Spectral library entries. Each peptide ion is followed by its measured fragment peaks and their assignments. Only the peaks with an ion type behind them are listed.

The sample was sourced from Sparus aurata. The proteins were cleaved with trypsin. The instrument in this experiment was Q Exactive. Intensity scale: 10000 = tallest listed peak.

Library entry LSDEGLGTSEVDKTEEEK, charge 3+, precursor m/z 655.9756
1351.615: 7908 (y(12)); 1294.594: 2676 (y(11)); 1193.546: 5872 (y(10));
1106.516: 2757 (y(9)); 977.472: 3482 (y(8)); 926.912: 6663 (y(17)^2);
918.405: 2449 (y(17)-NH3^2); 883.396: 5539 (y(16)^2); 878.404: 4738 (y(7));
825.883: 3163 (y(15)^2); 817.380: 2674 (y(15)-H2O^2 M+1); 816.878: 2098 (y(15)-H2O^2);
763.378: 3950 (y(6)); 761.363: 6993 (y(14)^2); 732.853: 3140 (y(13)^2);
676.311: 8759 (y(12)^2); 647.805: 4741 (y(11)^2); 635.285: 3083 (y(5));
474.217: 2048 (int(DKTE)); 389.128: 2681 (int(SDEG)); 387.185: 2755 (y(3)-H2O);
316.148: 2844 (b(3)); 302.097: 6901 (int(DEG)); 298.138: 2605 (b(3)-H2O);
276.154: 3745 (y(2)); 258.143: 8298 (y(2)-H2O); 245.076: 4149 (int(DE));
217.081: 3012 (int(SE)); 203.065: 3759 (int(SD)); 201.122: 6645 (b(2));
187.070: 1970 (int(EG)); 173.128: 10000 (a(2)); 171.112: 3076 (int(GL));
147.112: 9355 (y(1)); 143.117: 3887 (int(GL-CO))
ID confidence: 99%

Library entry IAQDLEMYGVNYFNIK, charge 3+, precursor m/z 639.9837
954.500: 1698 (y(8)); 801.378: 535 (b(7)); 798.410: 2345 (y(6));
781.388: 609 (y(6)-NH3); 684.368: 1140 (y(5)); 670.334: 685 (b(6));
521.306: 1602 (y(4)); 428.212: 659 (b(4)); 425.179: 851 (int(NYF));
374.238: 871 (y(3)); 358.159: 1344 (int(DLE)); 315.129: 525 (int(AQD));
260.196: 685 (y(2)); 185.128: 1133 (b(2)); 157.133: 1525 (a(2));
147.112: 2205 (y(1)); 136.075: 10000 (imm(Y))
ID confidence: 99%

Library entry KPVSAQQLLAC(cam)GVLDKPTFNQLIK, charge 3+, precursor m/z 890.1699
1704.911: 1227 (y(15) M+1); 1703.908: 1048 (y(15)); 1580.845: 1151 (b(15));
1465.819: 974 (b(14)); 1352.730: 2162 (b(13)); 1316.751: 2257 (y(11));
1253.664: 1649 (b(12)); 1203.673: 2553 (y(10)); 1196.642: 977 (b(11));
1172.635: 1341 (y(21)^2); 1088.644: 2188 (y(9)); 1085.092: 1362 (y(19)-NH3^2);
1036.612: 2694 (b(10)); 965.576: 2914 (b(9)); 960.547: 10000 (y(8));
884.492: 2782 (precursor-NH3^3); 852.497: 2277 (b(8)); 847.467: 995 (y(23)^3);
739.404: 1877 (b(7)); 611.349: 919 (b(6)); 544.823: 1540 (y(9)^2);
483.291: 1468 (b(5)); 325.222: 2101 (b(3)); 317.127: 1296 (int(C(cam)GV));
307.211: 1491 (b(3)-H2O); 260.196: 1882 (y(2)); 258.144: 1158 (int(VSA));
249.123: 910 (int(TF)); 244.128: 1395 (int(DK)); 242.149: 1316 (b(5)^2);
226.154: 2556 (b(2)); 197.128: 1955 (int(PV))
ID confidence: 99%

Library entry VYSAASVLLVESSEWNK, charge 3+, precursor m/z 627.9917
1091.533: 749 (y(9)); 978.448: 1892 (y(8)); 879.377: 2125 (y(7));
750.337: 2014 (y(6)); 663.302: 675 (y(5)); 660.329: 808 (b(7)-H2O);
447.234: 1170 (y(3)); 263.138: 844 (b(2)); 261.155: 3037 (y(2));
244.128: 939 (y(2)-NH3); 235.143: 2703 (a(2)); 159.091: 2937 (imm(W));
147.112: 2277 (y(1)); 136.075: 10000 (imm(Y)); 130.086: 1519 (y(1)-NH3)
ID confidence: 99%

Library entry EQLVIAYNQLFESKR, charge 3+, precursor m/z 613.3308
1255.639: 4089 (y(10)); 1184.601: 3506 (y(9)); 1021.540: 4609 (y(8));
907.498: 3584 (y(7)); 779.438: 4941 (y(6)); 734.402: 1127 (y(12)^2);
685.367: 3796 (y(11)^2 M+1); 684.865: 3689 (y(11)^2); 666.354: 7695 (y(5));
628.322: 4294 (y(10)^2); 592.805: 3582 (y(9)^2); 519.288: 2457 (y(4));
511.273: 1931 (y(8)^2); 452.249: 1724 (b(4)-H2O); 390.245: 2246 (y(3));
371.191: 1948 (b(3)); 353.181: 8584 (b(3)-H2O); 284.196: 1318 (int(VIA));
258.108: 5654 (b(2)); 243.108: 1566 (int(NQ)); 241.081: 1688 (b(2)-NH3);
240.097: 9092 (b(2)-H2O); 235.107: 1144 (int(AY)); 213.159: 4753 (int(LV));
207.112: 1952 (int(AY-CO)); 185.164: 6665 (int(LV-CO)); 185.128: 2145 (int(IA));
175.118: 4470 (y(1)); 157.133: 1825 (int(IA-CO)); 136.075: 10000 (imm(Y))
ID confidence: 99%